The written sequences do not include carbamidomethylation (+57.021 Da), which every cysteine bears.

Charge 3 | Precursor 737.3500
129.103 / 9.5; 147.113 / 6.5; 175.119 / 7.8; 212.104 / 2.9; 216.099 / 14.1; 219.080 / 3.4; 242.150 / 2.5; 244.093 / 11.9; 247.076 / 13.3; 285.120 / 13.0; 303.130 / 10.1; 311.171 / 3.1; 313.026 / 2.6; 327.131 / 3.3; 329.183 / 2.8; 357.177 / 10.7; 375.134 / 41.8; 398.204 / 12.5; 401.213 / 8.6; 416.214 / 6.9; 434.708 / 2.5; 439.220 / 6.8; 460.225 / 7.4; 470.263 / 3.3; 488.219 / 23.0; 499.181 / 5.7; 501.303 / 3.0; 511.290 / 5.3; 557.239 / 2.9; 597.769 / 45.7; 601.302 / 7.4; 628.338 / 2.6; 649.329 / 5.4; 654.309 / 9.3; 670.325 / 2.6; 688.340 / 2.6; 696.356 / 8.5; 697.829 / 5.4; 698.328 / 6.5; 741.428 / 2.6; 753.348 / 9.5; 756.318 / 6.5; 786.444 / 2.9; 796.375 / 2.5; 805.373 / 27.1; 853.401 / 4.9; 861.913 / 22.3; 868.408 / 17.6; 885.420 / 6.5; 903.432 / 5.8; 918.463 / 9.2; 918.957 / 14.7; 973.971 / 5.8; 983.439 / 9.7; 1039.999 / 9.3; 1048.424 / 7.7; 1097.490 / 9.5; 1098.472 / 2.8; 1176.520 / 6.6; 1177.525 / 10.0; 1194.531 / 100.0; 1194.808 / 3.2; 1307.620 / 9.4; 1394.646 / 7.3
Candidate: MDQLLSQSLPNDGDEKYEK
ID confidence: near certain
Modifications: none
Elemental formula: C93H148N24O36S
Calculated mass: 2209.0209 Da
Explained intensity: 87%
Backbone bonds with an ion: 15 of 18
Protein match: Programmed cell death protein 2-like (PDCD2L, Q9BRP1)
Position in protein: 222-240
Observed mass: 2209.028 Da
Order not shown by the fragments: G13-D14, E15-K16, Y17-E18
Assigned peaks:
129.103 / 9.5 [y(1)-H2O]; 147.113 / 6.5 [y(1)]; 175.119 / 7.8 [?]; 212.104 / 2.9 [internal PN]; 216.099 / 14.1 [internal SQ]; 219.080 / 3.4 [a(2)]; 242.150 / 2.5 [internal QL]; 244.093 / 11.9 [internal DQ]; 247.076 / 13.3 [b(2)]; 285.120 / 13.0 [internal SQS-H2O]; 303.130 / 10.1 [internal SQS]; 311.171 / 3.1 [internal LSQ-H2O]; 313.026 / 2.6 [?]; 327.131 / 3.3 [internal PND]; 329.183 / 2.8 [internal LSQ]; 357.177 / 10.7 [internal DQL]; 375.134 / 41.8 [b(3)]; 398.204 / 12.5 [?]; 401.213 / 8.6 [?]; 416.214 / 6.9 [internal LSQS]; 434.708 / 2.5 [y(7)++]; 439.220 / 6.8 [y(3)]; 460.225 / 7.4 [a(4)]; 470.263 / 3.3 [internal DQLL]; 488.219 / 23.0 [b(4)]; 499.181 / 5.7 [internal PNDGD]; 501.303 / 3.0 [?]; 511.290 / 5.3 [?]; 557.239 / 2.9 [?]; 597.769 / 45.7 [y(10)++]; 601.302 / 7.4 [b(5)]; 628.338 / 2.6 [?]; 649.329 / 5.4 [?]; 654.309 / 9.3 [y(11)++]; 670.325 / 2.6 [b(6)-H2O]; 688.340 / 2.6 [b(6)]; 696.356 / 8.5 [y(5)]; 697.829 / 5.4 [y(12)++]; 698.328 / 6.5 [y(12)++ isotope]; 741.428 / 2.6 [?]; 753.348 / 9.5 [y(13)-NH3++]; 756.318 / 6.5 [?]; 786.444 / 2.9 [?]; 796.375 / 2.5 [y(14)-H2O++]; 805.373 / 27.1 [y(14)++]; 853.401 / 4.9 [y(15)-NH3++]; 861.913 / 22.3 [y(15)++]; 868.408 / 17.6 [y(7)]; 885.420 / 6.5 [b(8)-H2O]; 903.432 / 5.8 [b(8)]; 918.463 / 9.2 [y(16)++]; 918.957 / 14.7 [y(16)++ isotope]; 973.971 / 5.8 [y(17)-NH3++]; 983.439 / 9.7 [y(8)]; 1039.999 / 9.3 [y(18)++]; 1048.424 / 7.7 [?]; 1097.490 / 9.5 [y(9)]; 1098.472 / 2.8 [?]; 1176.520 / 6.6 [y(10)-H2O]; 1177.525 / 10.0 [?]; 1194.531 / 100.0 [y(10)]; 1194.808 / 3.2 [?]; 1307.620 / 9.4 [y(11)]; 1394.646 / 7.3 [y(12)]

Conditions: Origin (species): Homo sapiens. Precursor fragmentation: HCD.